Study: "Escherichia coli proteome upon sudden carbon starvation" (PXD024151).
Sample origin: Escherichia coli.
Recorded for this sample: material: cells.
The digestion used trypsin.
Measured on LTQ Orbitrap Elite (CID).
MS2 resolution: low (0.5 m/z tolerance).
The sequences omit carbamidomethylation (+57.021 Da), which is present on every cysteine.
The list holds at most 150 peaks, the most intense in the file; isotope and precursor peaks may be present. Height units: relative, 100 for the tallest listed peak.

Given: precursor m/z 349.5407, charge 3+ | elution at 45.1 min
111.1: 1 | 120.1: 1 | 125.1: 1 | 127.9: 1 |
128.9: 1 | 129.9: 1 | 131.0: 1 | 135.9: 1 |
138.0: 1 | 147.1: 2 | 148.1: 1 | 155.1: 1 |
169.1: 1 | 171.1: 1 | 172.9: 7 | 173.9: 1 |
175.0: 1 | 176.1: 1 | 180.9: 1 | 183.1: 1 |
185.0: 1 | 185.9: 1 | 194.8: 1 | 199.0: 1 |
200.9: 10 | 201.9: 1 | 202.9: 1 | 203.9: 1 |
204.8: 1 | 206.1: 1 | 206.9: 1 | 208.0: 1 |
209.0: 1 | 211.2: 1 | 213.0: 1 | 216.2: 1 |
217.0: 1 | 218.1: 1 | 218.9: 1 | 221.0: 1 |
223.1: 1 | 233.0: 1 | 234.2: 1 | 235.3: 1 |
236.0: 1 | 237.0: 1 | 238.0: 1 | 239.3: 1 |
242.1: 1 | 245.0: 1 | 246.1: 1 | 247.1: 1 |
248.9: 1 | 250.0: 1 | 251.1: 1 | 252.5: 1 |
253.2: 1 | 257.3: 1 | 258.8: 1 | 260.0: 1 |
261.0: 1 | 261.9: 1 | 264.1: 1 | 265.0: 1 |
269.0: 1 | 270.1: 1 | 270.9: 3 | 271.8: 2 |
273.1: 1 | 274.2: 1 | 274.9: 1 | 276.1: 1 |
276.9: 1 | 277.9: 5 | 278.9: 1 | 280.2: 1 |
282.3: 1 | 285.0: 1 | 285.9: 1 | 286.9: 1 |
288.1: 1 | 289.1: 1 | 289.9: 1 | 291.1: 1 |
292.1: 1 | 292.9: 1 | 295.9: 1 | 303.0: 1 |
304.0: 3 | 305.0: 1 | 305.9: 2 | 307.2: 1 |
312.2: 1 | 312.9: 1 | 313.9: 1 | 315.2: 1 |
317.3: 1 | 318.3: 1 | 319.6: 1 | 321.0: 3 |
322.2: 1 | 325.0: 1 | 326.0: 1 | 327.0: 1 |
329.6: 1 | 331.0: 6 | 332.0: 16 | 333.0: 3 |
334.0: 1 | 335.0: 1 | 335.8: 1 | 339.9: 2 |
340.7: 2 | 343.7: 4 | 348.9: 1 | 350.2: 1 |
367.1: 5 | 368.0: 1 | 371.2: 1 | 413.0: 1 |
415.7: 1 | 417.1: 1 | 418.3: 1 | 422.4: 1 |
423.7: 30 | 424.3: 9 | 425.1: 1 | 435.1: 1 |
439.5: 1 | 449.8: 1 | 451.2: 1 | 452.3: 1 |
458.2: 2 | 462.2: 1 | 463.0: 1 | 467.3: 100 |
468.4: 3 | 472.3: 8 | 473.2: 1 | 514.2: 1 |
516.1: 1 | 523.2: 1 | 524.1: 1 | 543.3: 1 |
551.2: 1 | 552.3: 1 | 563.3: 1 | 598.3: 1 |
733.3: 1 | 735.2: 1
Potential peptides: {"ISLGLKQCK": "99%"}
Monoisotopic mass: 1045.5954 Da
Intensity explained: 52%
Cleavages seen: 3 of 8
Protein: Small ribosomal subunit protein bS1 (rpsA, P0AG69)
Protein positions: 342-350
Precursor neutral mass: 1045.600 Da
Order not shown by the fragments: G4-K9
Annotation: 367.1 -> y6 2+, 423.7 -> y7 2+, 467.3 -> y8 2+, 200.9 -> b2, 458.2 -> y8-H2O 2+, 343.7 -> prec-H2O 3+